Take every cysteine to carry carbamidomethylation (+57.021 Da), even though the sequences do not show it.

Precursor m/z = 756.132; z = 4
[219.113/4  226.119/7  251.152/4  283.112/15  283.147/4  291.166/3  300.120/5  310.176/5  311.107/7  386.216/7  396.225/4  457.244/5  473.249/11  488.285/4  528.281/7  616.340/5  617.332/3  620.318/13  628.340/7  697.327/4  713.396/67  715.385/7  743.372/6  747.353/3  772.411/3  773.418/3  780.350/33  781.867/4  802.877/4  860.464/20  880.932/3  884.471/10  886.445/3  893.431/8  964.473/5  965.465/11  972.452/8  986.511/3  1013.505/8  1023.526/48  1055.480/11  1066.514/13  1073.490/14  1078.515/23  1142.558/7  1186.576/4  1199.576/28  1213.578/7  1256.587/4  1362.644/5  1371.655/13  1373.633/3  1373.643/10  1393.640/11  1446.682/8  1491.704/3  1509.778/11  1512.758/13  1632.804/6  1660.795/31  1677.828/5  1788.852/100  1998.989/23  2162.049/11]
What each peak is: 488.29 (y4); 616.34 (y5 +Q); 713.40 (y6 +P); 860.46 (y7 +F); 1023.53 (y8 +Y); 617.33 (y10(2+) +PI); 1256.59 (b11); 1393.64 (b12 +H); 697.33 (b12(2+)); 1660.80 (b15 +PAV); 1788.85 (b16 +Q); 1998.99 (b18 +PI); 2162.05 (b19 +Y); 1632.80 (a15); 226.12 (internal-QP); 396.23 (internal-PAVQ)
First choice: ALEEELDRNADHPAVQPIYFPQELAR
Confidence in the match: 90%
Also possible: none close
Calculated mass: 3020.4992 Da | Intensity explained: 47% | Backbone bonds with an ion: 9 of 25 | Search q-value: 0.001 | Protein: Heme oxygenase (hmox1a, B0UXS0) | Species: Danio rerio | Neutral mass: 3020.499 Da | Residues the ladder does not order: A1-D11, P13-V15, P17-I18, E23-R26

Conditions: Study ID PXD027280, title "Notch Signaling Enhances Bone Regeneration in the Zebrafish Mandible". The sample is from Danio rerio. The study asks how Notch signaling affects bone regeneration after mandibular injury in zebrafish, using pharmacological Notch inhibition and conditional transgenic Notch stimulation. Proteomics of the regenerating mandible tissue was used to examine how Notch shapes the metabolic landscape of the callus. Sample conditions: material: regenerating mandible tissue. The peptides result from digestion with trypsin. What were the spectra measured on? Q Exactive HF. Charge deconvolution was applied to those fragments whose charge was readable.